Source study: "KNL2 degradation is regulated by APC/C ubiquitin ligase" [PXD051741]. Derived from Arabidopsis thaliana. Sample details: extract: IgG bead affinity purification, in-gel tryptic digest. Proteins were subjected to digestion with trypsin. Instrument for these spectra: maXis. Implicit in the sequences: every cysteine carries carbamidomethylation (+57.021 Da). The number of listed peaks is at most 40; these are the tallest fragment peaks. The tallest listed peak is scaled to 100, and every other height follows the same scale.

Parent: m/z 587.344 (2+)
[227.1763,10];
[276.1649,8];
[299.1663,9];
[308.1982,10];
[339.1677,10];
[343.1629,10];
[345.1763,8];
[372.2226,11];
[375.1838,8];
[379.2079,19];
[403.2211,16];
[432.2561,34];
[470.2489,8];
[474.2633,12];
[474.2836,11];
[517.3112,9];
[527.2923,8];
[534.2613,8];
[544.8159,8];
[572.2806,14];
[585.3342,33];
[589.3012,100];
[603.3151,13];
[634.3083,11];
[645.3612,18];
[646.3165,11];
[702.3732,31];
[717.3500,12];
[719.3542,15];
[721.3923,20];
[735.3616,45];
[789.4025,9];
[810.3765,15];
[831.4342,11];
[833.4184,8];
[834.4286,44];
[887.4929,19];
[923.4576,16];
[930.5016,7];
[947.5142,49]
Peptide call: LILVTSDVSAR
Confidence in the match: 98%
Chemical formula: C51H92N14O17
Bonds covered: 5 of 10
Fragment assignments: b2 227.1763, y4 432.2561, y9^2+ 474.2633, y6 634.3083, y7-H2O 717.3500, y7 735.3616, y8 834.4286, y9 947.5142